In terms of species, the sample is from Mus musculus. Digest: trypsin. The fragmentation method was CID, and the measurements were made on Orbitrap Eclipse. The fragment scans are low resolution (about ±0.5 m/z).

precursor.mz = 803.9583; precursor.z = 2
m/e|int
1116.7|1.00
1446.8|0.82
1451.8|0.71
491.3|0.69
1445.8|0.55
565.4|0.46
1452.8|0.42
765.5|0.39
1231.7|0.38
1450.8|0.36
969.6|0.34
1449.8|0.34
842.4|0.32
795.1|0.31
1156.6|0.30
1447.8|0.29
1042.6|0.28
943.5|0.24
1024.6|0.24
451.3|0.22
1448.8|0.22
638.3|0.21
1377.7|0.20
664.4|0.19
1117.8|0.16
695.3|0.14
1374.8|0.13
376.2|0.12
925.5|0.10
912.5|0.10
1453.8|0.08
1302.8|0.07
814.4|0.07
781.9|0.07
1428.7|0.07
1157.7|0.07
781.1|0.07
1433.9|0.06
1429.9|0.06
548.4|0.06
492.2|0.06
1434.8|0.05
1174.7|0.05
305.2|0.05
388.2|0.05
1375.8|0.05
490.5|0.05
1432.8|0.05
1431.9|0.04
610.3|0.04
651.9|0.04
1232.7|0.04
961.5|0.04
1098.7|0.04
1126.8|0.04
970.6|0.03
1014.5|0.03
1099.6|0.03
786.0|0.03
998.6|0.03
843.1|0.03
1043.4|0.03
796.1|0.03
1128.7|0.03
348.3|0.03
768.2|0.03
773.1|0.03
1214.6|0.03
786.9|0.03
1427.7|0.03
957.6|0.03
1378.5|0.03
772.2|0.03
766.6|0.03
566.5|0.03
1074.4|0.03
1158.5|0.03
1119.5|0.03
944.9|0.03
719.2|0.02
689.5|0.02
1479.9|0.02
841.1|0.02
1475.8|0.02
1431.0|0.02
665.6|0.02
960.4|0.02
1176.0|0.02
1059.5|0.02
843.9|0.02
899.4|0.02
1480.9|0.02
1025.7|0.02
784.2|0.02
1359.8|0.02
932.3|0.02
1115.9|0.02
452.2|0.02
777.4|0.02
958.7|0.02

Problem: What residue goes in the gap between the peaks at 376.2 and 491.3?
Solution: Difference 115.1, in line with aspartate (D) (residue mass 115.0).

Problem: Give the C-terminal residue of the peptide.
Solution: K = lysine.

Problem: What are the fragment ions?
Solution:
348.3 → a1
376.2 → b1
451.3 → y1
452.2 → y1 13C
491.3 → b2
492.2 → b2 13C
548.4 → y2-17
565.4 → y2
566.5 → y2 13C
610.3 → a3
638.3 → b3
664.4 → y3
665.6 → y3 13C
695.3 → b4
765.5 → y4
766.6 → y4 13C
795.1 → precursor-18^2+
814.4 → a5
842.4 → b5
912.5 → y5
925.5 → b6-18
943.5 → b6
969.6 → y6
970.6 → y6 13C
1014.5 → a7
1024.6 → b7-18
1025.7 → b7-18 13C
1042.6 → b7
1043.4 → b7 13C
1098.7 → y7-18
1116.7 → y7
1117.8 → y7 13C
1156.6 → b8
1157.7 → b8 13C
1214.6 → y8-17
1231.7 → y8
1232.7 → y8 13C

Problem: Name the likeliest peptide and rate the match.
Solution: [TMTpro]-ADFGFTVNK[TMTpro]
Estimated confidence: 0.99

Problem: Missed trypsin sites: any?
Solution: The peptide contains none.

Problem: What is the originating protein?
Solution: Sarcosine dehydrogenase, mitochondrial (Sardh, Q99LB7), residues 856 to 864.

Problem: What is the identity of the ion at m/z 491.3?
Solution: Identity of m/z 491.3: b2 - the first 2 residues (AD), charge 1+.

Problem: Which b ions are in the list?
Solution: b1, b2, b3, b4, b5, b6, b7 and b8.